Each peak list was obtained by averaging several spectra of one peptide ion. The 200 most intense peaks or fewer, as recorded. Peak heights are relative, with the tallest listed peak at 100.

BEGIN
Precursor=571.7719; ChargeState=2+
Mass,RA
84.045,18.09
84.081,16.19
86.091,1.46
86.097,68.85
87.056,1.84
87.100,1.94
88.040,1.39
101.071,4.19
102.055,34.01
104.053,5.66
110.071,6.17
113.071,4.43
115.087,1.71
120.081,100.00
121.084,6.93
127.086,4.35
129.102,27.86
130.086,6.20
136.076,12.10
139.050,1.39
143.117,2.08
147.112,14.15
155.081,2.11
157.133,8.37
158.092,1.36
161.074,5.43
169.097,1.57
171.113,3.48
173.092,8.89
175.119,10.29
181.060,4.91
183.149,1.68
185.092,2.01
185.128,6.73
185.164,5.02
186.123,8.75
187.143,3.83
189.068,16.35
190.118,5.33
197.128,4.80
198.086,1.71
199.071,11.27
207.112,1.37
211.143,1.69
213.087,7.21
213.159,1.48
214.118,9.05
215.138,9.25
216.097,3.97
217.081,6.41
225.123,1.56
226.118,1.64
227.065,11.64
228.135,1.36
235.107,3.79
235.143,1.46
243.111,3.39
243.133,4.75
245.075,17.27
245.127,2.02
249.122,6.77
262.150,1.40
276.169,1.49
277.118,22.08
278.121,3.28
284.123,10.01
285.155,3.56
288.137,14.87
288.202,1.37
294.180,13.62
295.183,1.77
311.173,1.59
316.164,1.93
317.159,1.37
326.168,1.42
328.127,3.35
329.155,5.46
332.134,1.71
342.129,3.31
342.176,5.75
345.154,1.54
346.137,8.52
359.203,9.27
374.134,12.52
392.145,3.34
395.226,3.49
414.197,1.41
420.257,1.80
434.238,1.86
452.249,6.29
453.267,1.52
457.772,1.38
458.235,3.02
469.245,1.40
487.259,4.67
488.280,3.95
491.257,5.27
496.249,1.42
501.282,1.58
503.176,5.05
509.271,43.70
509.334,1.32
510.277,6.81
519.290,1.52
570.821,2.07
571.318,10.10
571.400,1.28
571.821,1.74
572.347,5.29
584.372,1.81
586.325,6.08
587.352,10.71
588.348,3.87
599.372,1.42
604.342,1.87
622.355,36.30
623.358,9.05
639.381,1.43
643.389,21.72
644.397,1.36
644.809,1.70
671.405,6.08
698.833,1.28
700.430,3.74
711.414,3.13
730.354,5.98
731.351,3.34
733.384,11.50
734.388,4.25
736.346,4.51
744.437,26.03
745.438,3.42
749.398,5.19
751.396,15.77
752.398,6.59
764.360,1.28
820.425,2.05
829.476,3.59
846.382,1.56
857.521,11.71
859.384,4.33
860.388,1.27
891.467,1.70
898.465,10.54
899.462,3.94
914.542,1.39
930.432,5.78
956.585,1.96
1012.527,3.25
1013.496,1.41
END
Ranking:
  EDFELGGTFK: near certain, 99%
PTMs: none
Calculated mass: 1141.5292 Da
Intensity explained: 57%
Protein: Protease 7 (ompT, P09169)
Protein's organism: Escherichia coli
Order not fixed by the main ion series: none
Peaks accounted for: immonium E-H2O = 84.05, immonium K-NH3 = 84.08, immonium L/I = 86.10, immonium L/I 13C = 87.10, immonium D = 88.04, a1 = 102.06, immonium F = 120.08, immonium F 13C = 121.08, y1-H2O = 129.10, y1-NH3 = 130.09, internal-LG-CO = 143.12, y1 = 147.11, internal-LG = 171.11, internal-GGT-H2O = 198.09, internal-EL-CO = 215.14, internal-GGT = 216.10, a2 = 217.08, internal-EL-H2O = 225.12, b2-H2O = 227.07, internal-LGG = 228.14, internal-EL = 243.13, b2 = 245.08, internal-TF = 249.12, y2-H2O = 276.17, internal-FE = 277.12, internal-FE 13C = 278.12, y2 = 294.18, y2 13C = 295.18, b3-H2O = 374.13, b3 = 392.15, y3 = 395.23, y4-H2O = 434.24, y4 = 452.25, y5-H2O = 491.26, b4-H2O = 503.18, y5 = 509.27, y5 13C = 510.28, y6-H2O = 604.34, y6 = 622.36, y6 13C = 623.36, y7-H2O = 733.38, y7-H2O 13C = 734.39, y7 = 751.40, y7 13C = 752.40, y8 = 898.47, y8 13C = 899.46, y9 = 1013.50

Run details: Sample origin: Escherichia coli. The peptide ions were fragmented by HCD.